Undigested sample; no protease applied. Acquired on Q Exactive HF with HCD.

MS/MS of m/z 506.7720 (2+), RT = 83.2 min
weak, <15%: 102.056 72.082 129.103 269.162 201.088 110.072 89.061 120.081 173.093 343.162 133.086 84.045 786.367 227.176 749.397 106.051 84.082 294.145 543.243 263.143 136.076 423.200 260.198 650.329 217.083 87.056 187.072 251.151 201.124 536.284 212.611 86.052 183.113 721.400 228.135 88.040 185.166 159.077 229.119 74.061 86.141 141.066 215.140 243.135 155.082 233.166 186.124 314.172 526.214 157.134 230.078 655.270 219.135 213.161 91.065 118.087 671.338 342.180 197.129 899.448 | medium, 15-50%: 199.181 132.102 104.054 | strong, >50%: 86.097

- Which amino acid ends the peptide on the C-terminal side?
  It is leucine or isoleucine (L/I).

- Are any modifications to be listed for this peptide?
  Nope.

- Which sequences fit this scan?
  LLDDSSLHL (0.99)

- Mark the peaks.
  86.097 [immonium L/I], 88.040 [immonium D], 110.072 [immonium H], 132.102 [y1], 183.113 [internal SL-H2O], 199.181 [a2], 201.124 [internal SL], 227.176 [b2], 229.119 [internal LD], 251.151 [y2-H2O], 269.162 [y2], 671.338 [y6], 786.367 [y7], 899.448 [y8]

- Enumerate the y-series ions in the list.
  y1, y2, y6, y7 and y8.

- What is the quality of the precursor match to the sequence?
  By calculation the m/z is 506.7691, which means an error of +5.7 ppm.